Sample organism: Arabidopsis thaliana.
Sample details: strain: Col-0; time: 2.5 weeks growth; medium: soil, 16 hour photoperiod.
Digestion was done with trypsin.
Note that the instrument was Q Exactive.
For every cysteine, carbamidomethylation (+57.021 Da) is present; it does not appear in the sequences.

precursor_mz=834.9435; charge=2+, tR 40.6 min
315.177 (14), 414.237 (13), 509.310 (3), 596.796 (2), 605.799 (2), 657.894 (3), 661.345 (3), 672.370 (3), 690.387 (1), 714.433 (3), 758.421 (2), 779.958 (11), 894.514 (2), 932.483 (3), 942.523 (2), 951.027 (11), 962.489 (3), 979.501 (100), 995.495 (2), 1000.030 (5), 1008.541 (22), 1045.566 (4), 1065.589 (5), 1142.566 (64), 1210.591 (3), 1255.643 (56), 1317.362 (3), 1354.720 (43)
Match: NTVVLYPFGW[Dioxidation]TAIR
Conf.: unlikely, 20%
Other contenders: NTVVLYPFGW[Dioxidation]TALR [unlikely, 20%]; another sequence or form [possible, 60%]
Measured neutral mass: 1667.872 Da
Marked peaks (top candidate): 979.501 = y(8), 1142.566 = y(9), 1255.643 = y(10), 1354.720 = y(11), 414.237 = b(4), 690.387 = b(6), 509.310 = b(5)-H2O, 672.370 = b(6)-H2O